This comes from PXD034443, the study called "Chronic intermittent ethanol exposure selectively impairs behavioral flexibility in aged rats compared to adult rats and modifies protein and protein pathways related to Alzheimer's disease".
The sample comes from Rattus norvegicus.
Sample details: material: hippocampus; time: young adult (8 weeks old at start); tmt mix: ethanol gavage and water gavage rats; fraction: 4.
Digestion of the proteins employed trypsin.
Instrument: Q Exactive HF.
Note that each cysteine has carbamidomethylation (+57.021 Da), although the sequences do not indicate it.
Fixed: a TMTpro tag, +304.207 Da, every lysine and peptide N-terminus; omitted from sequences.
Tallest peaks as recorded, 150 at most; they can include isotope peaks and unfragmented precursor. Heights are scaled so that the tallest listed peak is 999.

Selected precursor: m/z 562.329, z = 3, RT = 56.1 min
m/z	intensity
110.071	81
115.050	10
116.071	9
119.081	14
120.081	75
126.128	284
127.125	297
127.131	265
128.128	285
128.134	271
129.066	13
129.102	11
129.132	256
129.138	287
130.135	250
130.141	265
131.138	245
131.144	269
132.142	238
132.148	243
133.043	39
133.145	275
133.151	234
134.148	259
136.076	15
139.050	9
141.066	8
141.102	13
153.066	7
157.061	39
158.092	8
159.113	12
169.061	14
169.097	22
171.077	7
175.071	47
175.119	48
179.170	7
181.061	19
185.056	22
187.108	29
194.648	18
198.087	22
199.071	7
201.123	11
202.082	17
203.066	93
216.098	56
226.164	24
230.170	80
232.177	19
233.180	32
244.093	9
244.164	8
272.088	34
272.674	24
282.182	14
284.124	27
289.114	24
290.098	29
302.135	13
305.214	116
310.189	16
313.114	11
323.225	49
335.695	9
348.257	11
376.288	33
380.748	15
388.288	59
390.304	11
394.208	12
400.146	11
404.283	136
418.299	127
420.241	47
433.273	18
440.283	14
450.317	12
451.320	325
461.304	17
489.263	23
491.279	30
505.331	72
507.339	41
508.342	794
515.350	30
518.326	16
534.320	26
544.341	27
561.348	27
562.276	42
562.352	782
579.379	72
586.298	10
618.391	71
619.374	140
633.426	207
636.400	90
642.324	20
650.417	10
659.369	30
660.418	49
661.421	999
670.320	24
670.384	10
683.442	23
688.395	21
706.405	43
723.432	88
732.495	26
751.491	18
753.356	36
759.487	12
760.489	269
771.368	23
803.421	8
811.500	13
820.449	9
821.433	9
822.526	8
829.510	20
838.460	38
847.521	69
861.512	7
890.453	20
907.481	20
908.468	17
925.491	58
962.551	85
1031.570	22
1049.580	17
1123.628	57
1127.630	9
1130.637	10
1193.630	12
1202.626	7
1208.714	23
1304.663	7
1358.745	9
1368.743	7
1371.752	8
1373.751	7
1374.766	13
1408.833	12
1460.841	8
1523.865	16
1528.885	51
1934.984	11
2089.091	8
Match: VTGVVSDSQGK (confident)
Elemental formula: C60[13C]14H127N15[15N]4O24
Theoretical neutral mass: 1683.9652 Da
Explained intensity: 75%
Bonds covered: 10 of 10
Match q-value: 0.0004
From protein: Oxysterol-binding protein (Osbp2, D3ZHG4)
Precursor neutral mass: 1683.965 Da
Fragment matches: [(451.320, "y1"), (226.164, "y1^2+"), (508.342, "y2"), (636.400, "y3"), (723.432, "y4"), (838.460, "y5"), (925.491, "y6"), (1123.628, "y8"), (404.283, "b1"), (505.331, "b2"), (661.421, "b4"), (760.489, "b5"), (847.521, "b6"), (962.551, "b7"), (1049.580, "b8"), (618.391, "y3-H2O"), (619.374, "y3-NH3"), (310.189, "y3-NH3^2+"), (706.405, "y4-NH3"), (820.449, "y5-H2O"), (821.433, "y5-NH3"), (907.481, "y6-H2O"), (908.468, "y6-NH3"), (544.341, "b3-H2O"), (829.510, "b6-H2O"), (1031.570, "b8-H2O"), (376.288, "a1"), (633.426, "a4"), (732.495, "a5"), (159.113, "int VS-CO"), (169.097, "int VS-H2O"), (175.071, "int SD-CO"), (185.056, "int SD-H2O"), (187.108, "int VS"), (198.087, "int SQ-H2O"), (203.066, "int SD"), (216.098, "int SQ"), (272.088, "int SDS-H2O"), (284.124, "int VSD-H2O"), (290.098, "int SDS"), (302.135, "int VSD"), (305.214, "intact tag"), (126.128, "reporter ion"), (127.125, "reporter ion"), (127.131, "reporter ion"), (128.128, "reporter ion"), (128.134, "reporter ion"), (129.132, "reporter ion"), (129.138, "reporter ion"), (130.135, "reporter ion"), (130.141, "reporter ion"), (131.138, "reporter ion"), (131.144, "reporter ion"), (132.142, "reporter ion"), (132.148, "reporter ion"), (133.145, "reporter ion"), (133.151, "reporter ion"), (134.148, "reporter ion")]